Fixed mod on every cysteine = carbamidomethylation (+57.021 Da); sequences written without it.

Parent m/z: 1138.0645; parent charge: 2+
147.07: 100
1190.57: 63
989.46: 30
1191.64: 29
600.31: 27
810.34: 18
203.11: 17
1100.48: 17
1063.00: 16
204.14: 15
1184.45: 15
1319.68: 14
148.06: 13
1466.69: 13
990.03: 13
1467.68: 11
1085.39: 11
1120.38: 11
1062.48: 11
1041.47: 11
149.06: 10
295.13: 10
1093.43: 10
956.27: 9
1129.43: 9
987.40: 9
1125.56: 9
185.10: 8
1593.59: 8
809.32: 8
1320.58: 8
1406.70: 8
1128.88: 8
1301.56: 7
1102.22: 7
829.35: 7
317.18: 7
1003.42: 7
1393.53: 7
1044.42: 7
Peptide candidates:
* SNLM(ox)M(ox)SLFEPGPEPLPWLGK 0.90
PTMs: oxidation on M4 and oxidation on M5
Elemental formula: C104H159N23O30S2
Calculated mass: 2274.1065 Da
Error: +3.5 ppm
Share of listed intensity explained: 57%
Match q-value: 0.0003
Observed mass: 2274.114 Da
Explained peaks: 147.07 is y1, 1190.57 is y11, 1191.64 is y11 iso1, 600.31 is y5, 810.34 is y7, 1319.68 is y12, 1466.69 is y13, 1467.68 is y13 iso1, 1085.39 is b9, 1093.43 is y10, 956.27 is b8, 185.10 is b2-NH3, 809.32 is b7, 1320.58 is y12 iso1, 1128.88 is prec-H2O^2+, 1301.56 is y12-H2O, 317.18 is y3

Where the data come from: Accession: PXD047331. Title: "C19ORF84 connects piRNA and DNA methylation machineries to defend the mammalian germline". The sample was sourced from Mus musculus. Cleavage enzyme: trypsin. The spectra come from Orbitrap Fusion Lumos, and fragmentation was by HCD. Fragment tolerance: 0.5 m/z.